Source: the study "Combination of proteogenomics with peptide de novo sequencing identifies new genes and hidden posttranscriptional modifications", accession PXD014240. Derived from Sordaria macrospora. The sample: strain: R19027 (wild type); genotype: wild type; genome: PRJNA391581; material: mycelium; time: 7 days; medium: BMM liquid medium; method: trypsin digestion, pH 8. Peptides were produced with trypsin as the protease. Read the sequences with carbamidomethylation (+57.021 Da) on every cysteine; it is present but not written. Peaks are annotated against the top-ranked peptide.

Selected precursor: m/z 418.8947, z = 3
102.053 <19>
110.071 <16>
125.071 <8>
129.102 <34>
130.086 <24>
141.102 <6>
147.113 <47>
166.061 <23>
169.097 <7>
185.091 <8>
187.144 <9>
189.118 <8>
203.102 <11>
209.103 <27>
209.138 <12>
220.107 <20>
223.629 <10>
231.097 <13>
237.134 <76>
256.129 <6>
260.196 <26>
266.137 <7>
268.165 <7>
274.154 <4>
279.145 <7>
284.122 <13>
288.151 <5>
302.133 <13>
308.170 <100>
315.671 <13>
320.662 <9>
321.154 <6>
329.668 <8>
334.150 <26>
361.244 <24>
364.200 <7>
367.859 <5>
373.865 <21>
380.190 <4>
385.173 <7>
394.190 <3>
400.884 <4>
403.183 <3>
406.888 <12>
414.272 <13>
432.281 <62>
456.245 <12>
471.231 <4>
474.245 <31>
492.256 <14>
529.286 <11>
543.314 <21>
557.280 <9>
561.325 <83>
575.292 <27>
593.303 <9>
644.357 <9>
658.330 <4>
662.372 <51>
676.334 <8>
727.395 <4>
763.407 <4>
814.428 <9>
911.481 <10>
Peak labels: 110.071 immonium H, 129.102 y1-18, 130.086 y1-17, 141.102 internal-AP-28, 147.113 y1, 169.097 internal-AP, 185.091 internal-PS, 203.102 internal-TT, 209.103 internal-HA, 209.138 a2, 231.097 internal-TE, 237.134 b2, 256.129 internal-APS, 260.196 y2, 284.122 internal-TEA-18, 288.151 b6-18(2+), 302.133 internal-TEA, 308.170 b3, 361.244 y3, 403.183 internal-TTEA, 414.272 y4-18, 432.281 y4, 474.245 b5-18, 492.256 b5, 543.314 y5-18, 561.325 y5, 575.292 b6-18, 593.303 b6, 644.357 y6-18, 662.372 y6, 676.334 b7-18
Ranking:
1. VHAPSTTEATLK | secure, 99%
Calculated mass: 1253.6616 Da | Matched intensity: 72% | Bond coverage: 9 of 11 | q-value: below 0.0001 | From protein: AMP-activated protein kinase glycogen-binding domain-containing protein (SMACR_07073, A0A8S8ZLW7) | Residues whose order the peaks leave open: V1-H2, P4-S5